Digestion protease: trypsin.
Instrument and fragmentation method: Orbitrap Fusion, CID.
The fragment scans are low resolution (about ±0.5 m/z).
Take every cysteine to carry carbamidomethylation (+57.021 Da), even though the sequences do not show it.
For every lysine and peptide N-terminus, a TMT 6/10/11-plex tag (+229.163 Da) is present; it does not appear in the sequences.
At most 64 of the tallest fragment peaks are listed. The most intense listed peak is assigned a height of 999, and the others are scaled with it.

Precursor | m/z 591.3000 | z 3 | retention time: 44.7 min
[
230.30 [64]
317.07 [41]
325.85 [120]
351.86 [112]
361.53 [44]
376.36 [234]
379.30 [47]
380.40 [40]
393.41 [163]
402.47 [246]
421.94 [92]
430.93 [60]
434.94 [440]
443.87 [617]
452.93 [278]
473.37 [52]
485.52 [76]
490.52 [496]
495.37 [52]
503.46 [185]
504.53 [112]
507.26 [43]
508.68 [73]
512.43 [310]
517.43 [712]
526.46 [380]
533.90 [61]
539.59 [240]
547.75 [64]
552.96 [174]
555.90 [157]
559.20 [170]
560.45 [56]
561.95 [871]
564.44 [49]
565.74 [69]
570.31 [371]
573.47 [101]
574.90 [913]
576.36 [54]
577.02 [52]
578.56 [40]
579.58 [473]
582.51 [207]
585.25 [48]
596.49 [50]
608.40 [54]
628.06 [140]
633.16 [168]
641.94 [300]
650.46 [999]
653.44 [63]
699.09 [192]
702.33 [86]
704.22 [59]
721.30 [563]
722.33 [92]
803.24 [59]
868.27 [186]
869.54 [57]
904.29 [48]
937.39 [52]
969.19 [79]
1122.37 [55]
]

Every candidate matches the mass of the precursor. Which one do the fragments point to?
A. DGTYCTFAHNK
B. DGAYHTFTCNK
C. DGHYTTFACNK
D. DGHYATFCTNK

C
Match counts for b and y ions: 7 for A, 10 for B, 22 for C and 8 for D.

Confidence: 99%
Peak assignments:
376.36,y1+
490.52,y2+
650.46,y3+
325.85,y3++
721.30,y4+
361.53,y4++
434.94,y5++
485.52,y6++
539.59,b3+
702.33,b4+
351.86,b4++
452.93,b6++
526.46,b7++
561.95,b8++
641.94,b9++
699.09,b10++
473.37,y2-NH3+
393.41,b5-H2O++
443.87,b6-H2O++
517.43,b7-H2O++
552.96,b8-H2O++
633.16,b9-H2O++
402.47,b5++ or b2+
722.33,y4+ M+1